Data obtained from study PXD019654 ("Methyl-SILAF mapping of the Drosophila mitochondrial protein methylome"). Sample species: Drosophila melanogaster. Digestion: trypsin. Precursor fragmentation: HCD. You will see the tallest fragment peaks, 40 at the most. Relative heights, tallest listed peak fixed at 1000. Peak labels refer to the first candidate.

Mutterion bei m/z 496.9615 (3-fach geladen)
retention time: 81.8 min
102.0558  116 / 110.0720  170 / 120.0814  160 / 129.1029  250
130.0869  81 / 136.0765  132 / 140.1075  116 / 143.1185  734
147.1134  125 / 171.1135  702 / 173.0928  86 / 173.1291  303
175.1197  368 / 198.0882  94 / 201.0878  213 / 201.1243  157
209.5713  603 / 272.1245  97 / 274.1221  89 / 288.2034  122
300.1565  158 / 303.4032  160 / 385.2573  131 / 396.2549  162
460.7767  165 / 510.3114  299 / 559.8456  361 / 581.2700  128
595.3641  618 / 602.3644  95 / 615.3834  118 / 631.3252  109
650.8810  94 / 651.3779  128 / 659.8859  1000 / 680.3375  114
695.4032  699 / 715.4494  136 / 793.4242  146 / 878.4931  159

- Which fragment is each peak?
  {"175.1197": "y1", "288.2034": "y2", "385.2573": "y3", "396.2549": "y6^2+", "460.7767": "y7^2+", "510.3114": "y8^2+", "559.8456": "y9^2+", "595.3641": "y10^2+", "659.8859": "y11^2+", "695.4032": "y12^2+", "171.1135": "b2", "300.1565": "b3", "650.8810": "y11-H2O^2+", "651.3779": "y11-NH3^2+", "143.1185": "a2", "173.0928": "AE-CO internal", "201.0878": "AE internal", "272.1245": "AEA internal", "102.0558": "imm(E)", "110.0720": "imm(H)"}

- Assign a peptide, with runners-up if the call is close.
  VAEAVVEHLRPIR
Assignment confidence: firm, 99%

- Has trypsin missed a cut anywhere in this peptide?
  Count: 0.

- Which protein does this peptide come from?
  Tryptophan--tRNA ligase, mitochondrial (TrpRS-m, Q9VVL8), residues 352 to 364.